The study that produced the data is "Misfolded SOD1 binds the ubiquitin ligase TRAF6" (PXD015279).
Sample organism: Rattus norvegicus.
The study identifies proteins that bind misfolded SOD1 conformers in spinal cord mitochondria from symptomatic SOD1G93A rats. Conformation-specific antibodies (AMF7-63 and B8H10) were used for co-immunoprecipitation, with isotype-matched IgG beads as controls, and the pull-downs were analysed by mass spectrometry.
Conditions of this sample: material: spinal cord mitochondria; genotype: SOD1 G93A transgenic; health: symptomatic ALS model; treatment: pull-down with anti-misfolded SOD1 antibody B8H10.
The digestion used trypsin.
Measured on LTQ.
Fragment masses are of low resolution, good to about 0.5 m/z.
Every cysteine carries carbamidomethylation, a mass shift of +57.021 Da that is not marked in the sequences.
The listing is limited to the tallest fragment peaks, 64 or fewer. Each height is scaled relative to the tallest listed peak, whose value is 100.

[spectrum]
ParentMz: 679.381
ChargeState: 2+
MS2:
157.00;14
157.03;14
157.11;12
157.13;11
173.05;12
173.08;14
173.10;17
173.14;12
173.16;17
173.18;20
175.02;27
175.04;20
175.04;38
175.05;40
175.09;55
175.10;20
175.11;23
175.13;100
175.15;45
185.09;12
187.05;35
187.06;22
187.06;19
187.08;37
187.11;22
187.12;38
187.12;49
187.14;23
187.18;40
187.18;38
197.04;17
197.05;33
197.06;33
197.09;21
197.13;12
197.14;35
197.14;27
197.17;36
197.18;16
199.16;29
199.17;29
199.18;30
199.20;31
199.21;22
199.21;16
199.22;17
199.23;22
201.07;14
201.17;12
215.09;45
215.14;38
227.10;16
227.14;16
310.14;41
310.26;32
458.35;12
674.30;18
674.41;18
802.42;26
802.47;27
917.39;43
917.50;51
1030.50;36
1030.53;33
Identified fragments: y1-H2O at 157.03, y1 at 175.13, a2 at 187.12, b2-H2O at 197.17, b2 at 215.09, b3-H2O at 310.14, y4 at 458.35, y6 at 674.30, y7 at 802.47, y8 at 917.50, y9 at 1030.50
Sequence: LTILDQSEAVIR
Reliability: fairly confident, 90%
Chemical formula: C59H104N16O20
Calculated monoisotopic mass: 1356.7613 Da
Backbone bonds with an ion: 7 of 11
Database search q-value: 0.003
Source protein: TNF receptor-associated factor 6 (Traf6, B5DF45)
Order not fixed by the main ion series: L1-T2, S7-E8, A9-I11